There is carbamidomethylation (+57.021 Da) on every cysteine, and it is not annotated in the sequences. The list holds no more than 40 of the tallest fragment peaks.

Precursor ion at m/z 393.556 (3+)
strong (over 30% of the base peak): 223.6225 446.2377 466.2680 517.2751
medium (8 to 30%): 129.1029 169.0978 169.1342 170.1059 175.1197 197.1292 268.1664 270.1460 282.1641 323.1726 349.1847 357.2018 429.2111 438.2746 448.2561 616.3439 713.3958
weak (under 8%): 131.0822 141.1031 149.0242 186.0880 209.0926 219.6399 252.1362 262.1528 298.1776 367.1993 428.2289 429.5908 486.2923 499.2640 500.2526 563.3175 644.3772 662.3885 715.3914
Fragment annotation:
175.1197  y1
262.1528  y2
349.1847  y3
446.2377  y4
223.6225  y4++
517.2751  y5
616.3439  y6
713.3958  y7
357.2018  y7++
169.0978  b2
270.1460  b3
367.1993  b4
466.2680  b5
563.3175  b6
662.3885  b7
428.2289  y4-H2O
429.2111  y4-NH3
499.2640  y5-H2O
500.2526  y5-NH3
252.1362  b3-H2O
448.2561  b5-H2O
644.3772  b7-H2O
141.1031  a2
438.2746  a5
169.1342  int PV-CO
197.1292  int PV
268.1664  int PVA
298.1776  int TPV
Ranked matches:
* PATPVPVAPSSR - 99%
Molecular formula: C52H87N15O16 | Calculated mass: 1177.6455 Da | Explained intensity: 83% | Cleavages seen: 10 of 11 | Protein match: Hairy/enhancer-of-split related with YRPW motif-like protein (HEYL, Q9NQ87) | Precursor neutral mass: 1177.646 Da | Order not fixed by the main ion series: P1-A2

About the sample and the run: Sample origin: Homo sapiens. The enzyme used for digestion was trypsin. How were the ions fragmented? By HCD.